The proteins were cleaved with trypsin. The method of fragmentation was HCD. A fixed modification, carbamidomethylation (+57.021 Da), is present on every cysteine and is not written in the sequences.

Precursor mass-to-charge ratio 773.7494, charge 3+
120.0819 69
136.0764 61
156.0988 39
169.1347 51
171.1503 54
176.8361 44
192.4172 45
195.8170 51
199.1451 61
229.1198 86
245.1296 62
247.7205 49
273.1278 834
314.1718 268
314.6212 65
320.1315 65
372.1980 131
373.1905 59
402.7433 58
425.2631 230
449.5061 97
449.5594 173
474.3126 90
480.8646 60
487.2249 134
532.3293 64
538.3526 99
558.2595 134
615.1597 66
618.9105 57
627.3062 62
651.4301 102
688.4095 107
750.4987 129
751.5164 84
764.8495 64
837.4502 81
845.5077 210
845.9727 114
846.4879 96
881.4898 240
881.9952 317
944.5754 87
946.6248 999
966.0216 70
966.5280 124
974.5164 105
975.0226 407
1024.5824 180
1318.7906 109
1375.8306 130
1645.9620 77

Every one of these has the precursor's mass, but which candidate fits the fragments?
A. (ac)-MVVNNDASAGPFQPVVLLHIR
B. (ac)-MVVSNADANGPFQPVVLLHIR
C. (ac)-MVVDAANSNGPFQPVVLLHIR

(C)
Ion matches (b and y): 11 for A, 11 for B and 15 for C.

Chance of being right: 99%
Marked peaks:
mz,ion
120.0819,imm. F
171.1503,VV-CO internal
199.1451,VV internal
245.1296,a2
273.1278,b2
314.1718,VVD internal
372.1980,b3
425.2631,y3
487.2249,b4
538.3526,y4
558.2595,b5
651.4301,y5
688.4095,y12++
750.4987,y6
837.4502,y15-NH3++
845.9727,y15++
881.4898,y16++
881.9952,y16++ 13C
946.6248,y8
966.0216,y18-NH3++
966.5280,y18-NH3++ 13C
974.5164,y18++
1318.7906,y11
1375.8306,y12